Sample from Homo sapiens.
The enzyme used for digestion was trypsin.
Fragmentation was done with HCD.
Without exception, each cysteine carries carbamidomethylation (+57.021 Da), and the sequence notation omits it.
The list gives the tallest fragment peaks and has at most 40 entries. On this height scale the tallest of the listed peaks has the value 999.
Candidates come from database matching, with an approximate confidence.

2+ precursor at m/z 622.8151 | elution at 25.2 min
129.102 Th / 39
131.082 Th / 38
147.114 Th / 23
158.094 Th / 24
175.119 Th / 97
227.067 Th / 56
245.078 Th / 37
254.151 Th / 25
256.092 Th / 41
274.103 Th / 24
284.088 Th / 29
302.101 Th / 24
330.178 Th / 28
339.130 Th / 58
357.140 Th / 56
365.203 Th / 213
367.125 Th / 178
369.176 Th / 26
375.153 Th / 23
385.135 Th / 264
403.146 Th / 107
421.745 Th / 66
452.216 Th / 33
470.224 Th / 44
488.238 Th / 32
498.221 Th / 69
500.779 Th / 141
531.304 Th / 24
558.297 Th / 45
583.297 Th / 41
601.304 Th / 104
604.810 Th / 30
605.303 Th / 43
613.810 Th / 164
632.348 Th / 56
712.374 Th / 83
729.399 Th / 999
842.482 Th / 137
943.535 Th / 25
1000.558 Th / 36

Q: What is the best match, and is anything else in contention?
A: EDGTLPTNNRK
Chance of being right: 99%

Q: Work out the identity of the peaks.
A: y1-18 at 129.102; y1 at 147.114; b2-18 at 227.067; b2 at 245.078; a3 at 274.103; b3-18 at 284.088; b3 at 302.101; y6(2+) at 365.203; a4 at 375.153; b4-18 at 385.135; b4 at 403.146; y7(2+) at 421.745; b5-18 at 498.221; y9(2+) at 500.779; y4 at 531.304; y10(2+) at 558.297; PTNNR internal at 583.297; precursor-18(2+) at 613.810; y5 at 632.348; y6-17 at 712.374; y6 at 729.399; y7 at 842.482; y8 at 943.535; y9 at 1000.558

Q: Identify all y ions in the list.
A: y1, y4, y5, y6, y7, y8, y9 and y10.

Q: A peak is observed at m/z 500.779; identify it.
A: Ion y9(2+) is the peak at m/z 500.779: the last 9 residues (GTLPTNNRK), charge 2+.

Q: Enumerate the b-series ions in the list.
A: b2, b3 and b4.

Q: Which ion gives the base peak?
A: It is y6 at m/z 729.399: the last 6 residues (PTNNRK), charge 1+.